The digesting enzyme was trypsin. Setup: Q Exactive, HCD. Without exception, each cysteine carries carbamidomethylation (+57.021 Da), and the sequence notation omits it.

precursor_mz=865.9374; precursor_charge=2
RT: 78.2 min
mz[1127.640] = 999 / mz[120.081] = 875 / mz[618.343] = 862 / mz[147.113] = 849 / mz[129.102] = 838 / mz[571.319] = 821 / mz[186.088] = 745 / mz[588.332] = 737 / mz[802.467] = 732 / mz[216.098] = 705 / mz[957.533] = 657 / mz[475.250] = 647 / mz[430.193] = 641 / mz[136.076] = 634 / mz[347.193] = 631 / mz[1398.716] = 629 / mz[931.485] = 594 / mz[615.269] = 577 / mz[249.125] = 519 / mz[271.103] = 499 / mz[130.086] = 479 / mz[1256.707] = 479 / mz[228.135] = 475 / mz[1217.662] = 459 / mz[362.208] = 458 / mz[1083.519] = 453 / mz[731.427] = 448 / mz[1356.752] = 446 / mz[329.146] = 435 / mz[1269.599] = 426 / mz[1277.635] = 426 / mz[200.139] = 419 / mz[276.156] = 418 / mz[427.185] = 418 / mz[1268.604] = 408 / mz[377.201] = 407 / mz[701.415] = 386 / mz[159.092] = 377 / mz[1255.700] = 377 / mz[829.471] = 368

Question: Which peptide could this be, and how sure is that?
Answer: (-17.03)-QLDSSNSTIAILQTEK
Confidence: probable, 90%

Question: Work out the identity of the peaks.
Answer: y1-18 (129.102), y1-17 (130.086), y1 (147.113), y2 (276.156), y3 (377.201), b4 (427.185), y5 (618.343), y6 (731.427), y7 (802.467), y11 (1217.662)

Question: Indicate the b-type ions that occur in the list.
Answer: b4.

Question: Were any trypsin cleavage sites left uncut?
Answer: Missed cleavages: none.

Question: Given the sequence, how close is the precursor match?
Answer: The deviation from the calculated m/z of 865.9440 is -7.6 ppm.

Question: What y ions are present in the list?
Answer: y1, y2, y3, y5, y6, y7 and y11.